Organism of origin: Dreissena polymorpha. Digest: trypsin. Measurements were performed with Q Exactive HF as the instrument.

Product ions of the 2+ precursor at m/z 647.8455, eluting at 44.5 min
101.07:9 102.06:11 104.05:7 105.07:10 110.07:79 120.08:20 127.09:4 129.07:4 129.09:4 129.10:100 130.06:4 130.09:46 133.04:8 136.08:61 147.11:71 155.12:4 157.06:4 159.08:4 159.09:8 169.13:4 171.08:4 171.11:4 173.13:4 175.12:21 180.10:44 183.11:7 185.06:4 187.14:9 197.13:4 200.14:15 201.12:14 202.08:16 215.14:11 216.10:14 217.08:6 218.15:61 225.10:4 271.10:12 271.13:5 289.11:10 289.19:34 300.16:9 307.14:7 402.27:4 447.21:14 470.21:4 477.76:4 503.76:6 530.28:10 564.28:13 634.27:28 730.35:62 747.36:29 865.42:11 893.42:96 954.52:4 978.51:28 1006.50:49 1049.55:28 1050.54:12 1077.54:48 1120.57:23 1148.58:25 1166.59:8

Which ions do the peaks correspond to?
{"102.06": "immonium E", "104.05": "immonium M", "129.10": "y1-H2O", "130.09": "y1-NH3", "136.08": "immonium Y", "147.11": "y1", "200.14": "y2-H2O", "201.12": "y2-NH3", "218.15": "y2", "289.19": "y3", "402.27": "y4", "447.21": "b7^2+", "503.76": "b8^2+", "530.28": "b4", "730.35": "b6", "865.42": "a7", "893.42": "b7", "978.51": "a8", "1006.50": "b8", "1049.55": "a9", "1077.54": "b9", "1148.58": "b10"}

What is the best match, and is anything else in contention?
- MRLEAEYLAAK [99%]

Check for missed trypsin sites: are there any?
Cleavage was missed after R2, for a total of 1.

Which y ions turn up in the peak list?
y1, y2, y3 and y4.

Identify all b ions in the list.
b4, b6, b7, b8, b9 and b10.